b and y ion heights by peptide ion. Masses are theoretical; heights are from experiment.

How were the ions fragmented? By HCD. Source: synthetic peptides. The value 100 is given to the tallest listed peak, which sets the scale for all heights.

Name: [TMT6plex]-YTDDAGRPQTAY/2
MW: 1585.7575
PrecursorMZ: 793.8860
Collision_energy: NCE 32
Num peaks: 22
182.081 7 y1+
253.118 4 y2+
393.234 37 b1+
482.225 1 y4+
494.281 12 b2+
504.751 40 b7++
553.277 2 b8++
579.277 25 y5+
609.308 63 b3+
617.307 9 b9++
667.831 12 b10++
703.349 20 b11++
724.335 100 b4+
735.378 2 y6+
792.400 7 y7+
795.372 16 b5+
852.394 15 b6+
863.437 95 y8+
978.464 43 y9+
1008.495 7 b7+
1093.491 9 y10+
1194.539 28 y11+

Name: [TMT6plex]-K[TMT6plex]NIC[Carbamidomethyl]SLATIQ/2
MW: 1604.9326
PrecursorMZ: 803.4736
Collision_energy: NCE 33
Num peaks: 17
147.076 25 y1+
260.160 15 y2+
361.208 1 y3+
432.245 1 y4+
531.312 17 b5++
587.428 7 b1+
587.855 29 b6++
623.373 74 b7++
673.897 100 b8++
730.439 25 b9++
814.555 6 b3+
974.586 2 b4+
1061.618 3 b5+
1174.702 5 b6+
1245.739 8 b7+
1346.787 6 b8+
1459.871 2 b9+

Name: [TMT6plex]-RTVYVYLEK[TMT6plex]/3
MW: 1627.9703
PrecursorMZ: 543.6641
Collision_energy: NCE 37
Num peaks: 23
193.639 3 b1++
244.163 10 b2++
293.697 7 b3++
309.705 2 y3++
375.229 41 b4++
376.276 50 y1+
386.271 3 b1+
391.237 1 y4++
424.763 43 b5++
505.318 100 y2+
506.295 54 b6++
562.837 15 b7++
586.387 5 b3+
618.402 63 y3+
627.358 10 b8++
749.451 23 b4+
781.466 38 y4+
848.519 22 b5+
880.534 6 y5+
1011.582 11 b6+
1043.597 2 y6+
1124.667 2 b7+
1253.709 2 b8+

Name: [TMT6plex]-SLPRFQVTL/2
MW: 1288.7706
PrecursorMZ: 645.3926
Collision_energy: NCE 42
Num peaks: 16
132.102 10 y1+
233.150 30 y2+
317.202 50 b1+
332.218 1 y3+
342.224 32 b4++
415.758 9 b5++
430.286 100 b2+
479.787 29 b6++
529.321 11 b7++
579.845 10 b8++
683.440 2 b4+
763.446 2 y6+
830.509 6 b5+
860.499 24 y7+
958.567 7 b6+
973.583 8 y8+

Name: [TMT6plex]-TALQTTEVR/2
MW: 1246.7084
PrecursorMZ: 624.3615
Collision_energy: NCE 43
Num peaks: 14
175.119 79 y1+
274.187 100 y2+
331.218 29 b1+
402.255 44 b2+
504.278 4 y4+
515.339 37 b3+
605.325 5 y5+
643.398 23 b4+
733.384 5 y6+
744.445 9 b5+
845.493 5 b6+
846.468 6 y7+
917.505 9 y8+
974.536 9 b7+

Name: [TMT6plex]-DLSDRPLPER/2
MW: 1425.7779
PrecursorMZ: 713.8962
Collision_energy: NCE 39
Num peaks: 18
175.119 100 y1+
345.197 56 b1+
384.230 29 y6++
401.214 16 y3+
408.724 7 b5++
457.251 2 b6++
458.281 18 b2+
485.259 2 y8++
513.793 4 b7++
514.298 7 y4+
541.801 60 y9++
545.313 13 b3+
611.351 67 y5+
626.840 22 b9++
660.340 89 b4+
767.452 24 y6+
816.441 11 b5+
1082.595 4 y9+

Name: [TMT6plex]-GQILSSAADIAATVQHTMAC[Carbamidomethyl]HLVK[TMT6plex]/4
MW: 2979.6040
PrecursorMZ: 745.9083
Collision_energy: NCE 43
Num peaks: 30
287.192 5 b1+
363.247 3 y4++
376.276 52 y1+
415.250 52 b2+
443.263 4 y5++
475.344 68 y2+
528.334 100 b3+
544.301 3 y7++
588.428 34 y3+
594.825 9 y8++
641.418 55 b4+
663.355 17 y9++
725.487 23 y4+
727.384 3 y10++
728.450 30 b5+
776.918 5 y11++
815.482 19 b6+
827.442 3 y12++
862.961 4 y13++
885.518 15 y5+
886.520 22 b7+
898.479 5 y14++
956.555 15 y6+
957.557 16 b8+
1072.584 67 b9+
1087.595 15 y7+
1185.668 4 b10+
1188.643 12 y8+
1256.705 3 b11+
1325.702 8 y9+

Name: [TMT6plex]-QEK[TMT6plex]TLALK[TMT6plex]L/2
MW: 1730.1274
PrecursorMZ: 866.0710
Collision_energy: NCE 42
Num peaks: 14
358.229 59 b1+
487.271 58 b2+
489.360 74 y2+
565.353 22 b6++
602.444 47 y3+
673.481 45 y4+
786.565 46 y5+
800.524 23 b8++
844.529 76 b3+
887.613 32 y6+
945.577 58 b4+
1058.661 69 b5+
1129.698 100 b6+
1242.782 57 b7+

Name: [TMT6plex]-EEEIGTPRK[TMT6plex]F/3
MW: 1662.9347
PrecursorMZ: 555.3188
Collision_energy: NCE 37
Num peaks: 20
166.086 1 y1+
359.213 17 b1+
388.753 18 y4++
439.276 4 y5++
467.787 7 y6++
488.255 27 b2+
523.344 28 y2+
524.329 58 y7++
571.306 9 b8++
588.851 17 y8++
617.298 100 b3+
653.372 28 y9++
730.382 23 b4+
776.498 5 y4+
787.404 42 b5+
888.451 15 b6+
934.567 6 y6+
1047.651 2 y7+
1141.605 1 b8+
1176.694 1 y8+

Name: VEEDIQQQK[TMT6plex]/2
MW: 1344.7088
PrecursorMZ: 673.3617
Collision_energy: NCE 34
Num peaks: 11
229.118 56 b2+
358.161 14 b3+
376.276 61 y1+
473.188 50 b4+
504.334 66 y2+
586.272 17 b5+
632.393 88 y3+
760.451 100 y4+
873.536 17 y5+
988.562 16 y6+
1117.605 12 y7+

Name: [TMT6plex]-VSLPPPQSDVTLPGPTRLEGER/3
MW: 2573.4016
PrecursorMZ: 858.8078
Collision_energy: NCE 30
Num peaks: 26
175.119 19 y1+
329.239 27 b1+
361.183 18 y3+
416.271 21 b2+
529.355 77 b3+
556.296 8 y10++
603.310 1 y5+
612.838 3 y11++
626.407 9 b4+
663.362 3 y12++
712.896 63 y13++
770.410 3 y14++
813.926 3 y15++
926.482 5 y17++
948.572 4 b7+
975.008 14 y18++
1014.533 5 y9+
1023.534 100 y19++
1080.076 8 y20++
1107.620 12 b19++
1111.585 9 y10+
1123.592 39 y21++
1150.631 21 b9+
1200.652 15 b21++
1424.786 3 y13+
1463.831 2 b12+

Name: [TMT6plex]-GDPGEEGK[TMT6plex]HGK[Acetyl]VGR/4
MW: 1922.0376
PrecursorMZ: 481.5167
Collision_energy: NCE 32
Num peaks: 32
175.119 2 y1+
232.140 2 y2+
331.209 4 y3+
348.201 13 y6++
351.556 4 y7+++
370.563 20 y8+++
402.219 60 b2+
413.577 25 y9+++
455.910 15 b9+++
456.591 4 y10+++
474.917 13 b10+++
475.598 4 y11+++
499.271 1 b3+
501.314 4 y4+
507.949 100 y12+++
526.830 3 y7++
531.619 5 b11+++
546.292 1 y13+++
555.341 16 y8++
556.293 12 b4+
558.336 22 y5+
564.642 1 b12+++
583.649 3 b13+++
614.832 14 b8++
619.862 12 y9++
683.362 5 b9++
684.383 5 y10++
685.335 13 b5+
695.395 5 y6+
712.894 3 y11++
761.420 2 y12++
814.378 4 b6+

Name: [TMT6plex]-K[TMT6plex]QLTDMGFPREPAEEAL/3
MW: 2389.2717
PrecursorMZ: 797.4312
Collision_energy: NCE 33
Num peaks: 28
132.102 18 y1+
203.139 18 y2+
294.218 8 b1++
332.182 1 y3+
358.247 19 b2++
414.789 19 b3++
465.313 12 b4++
522.826 100 b5++
587.428 5 b1+
588.347 19 b6++
616.857 24 b7++
629.314 4 y6+
690.391 31 b8++
816.968 2 b10++
828.571 2 b3+
881.490 6 b11++
965.535 6 b13++
1011.511 13 y9+
1030.056 14 b14++
1044.645 6 b5+
1094.577 24 b15++
1130.096 10 b16++
1158.579 2 y10+
1215.600 10 y11+
1346.641 13 y12+
1379.776 3 b8+
1461.668 2 y13+
1562.716 3 y14+